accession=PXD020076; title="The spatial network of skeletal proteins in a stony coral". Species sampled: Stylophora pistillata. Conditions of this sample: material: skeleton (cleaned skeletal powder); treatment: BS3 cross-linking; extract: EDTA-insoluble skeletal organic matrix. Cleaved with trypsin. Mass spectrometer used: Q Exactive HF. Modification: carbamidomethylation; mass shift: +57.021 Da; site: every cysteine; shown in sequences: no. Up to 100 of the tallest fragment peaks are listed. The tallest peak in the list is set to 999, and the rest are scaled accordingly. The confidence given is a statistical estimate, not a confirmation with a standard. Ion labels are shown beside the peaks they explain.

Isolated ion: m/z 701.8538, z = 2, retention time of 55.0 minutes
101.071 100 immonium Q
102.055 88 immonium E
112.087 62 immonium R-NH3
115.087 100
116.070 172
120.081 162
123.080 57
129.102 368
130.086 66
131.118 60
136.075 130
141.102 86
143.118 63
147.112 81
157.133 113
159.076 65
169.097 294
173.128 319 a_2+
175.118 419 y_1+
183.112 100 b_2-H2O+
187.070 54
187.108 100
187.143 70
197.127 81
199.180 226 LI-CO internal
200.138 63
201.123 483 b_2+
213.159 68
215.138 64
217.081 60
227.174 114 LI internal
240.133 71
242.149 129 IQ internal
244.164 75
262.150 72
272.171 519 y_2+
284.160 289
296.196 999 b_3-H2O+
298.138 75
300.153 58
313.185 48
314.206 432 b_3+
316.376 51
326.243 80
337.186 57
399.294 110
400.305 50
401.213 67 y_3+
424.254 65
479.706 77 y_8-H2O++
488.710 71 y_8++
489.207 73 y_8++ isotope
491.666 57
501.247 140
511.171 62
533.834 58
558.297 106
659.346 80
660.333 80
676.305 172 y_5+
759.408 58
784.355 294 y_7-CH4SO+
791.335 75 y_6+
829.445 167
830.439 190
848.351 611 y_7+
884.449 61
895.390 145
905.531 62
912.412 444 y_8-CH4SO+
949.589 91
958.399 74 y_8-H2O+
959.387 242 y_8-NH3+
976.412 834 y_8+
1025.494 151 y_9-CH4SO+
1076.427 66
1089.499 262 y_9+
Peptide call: LSLIQGDM(+15.99)QEPR (very strong, 99%)
Molecular formula: C58H99N17O21S
Precursor error: +0.6 ppm
Share of listed intensity explained: 60%
Bond coverage: 9 of 11
Species: Stylophora pistillata
Residues the ladder does not order: L1-S2, M8-Q9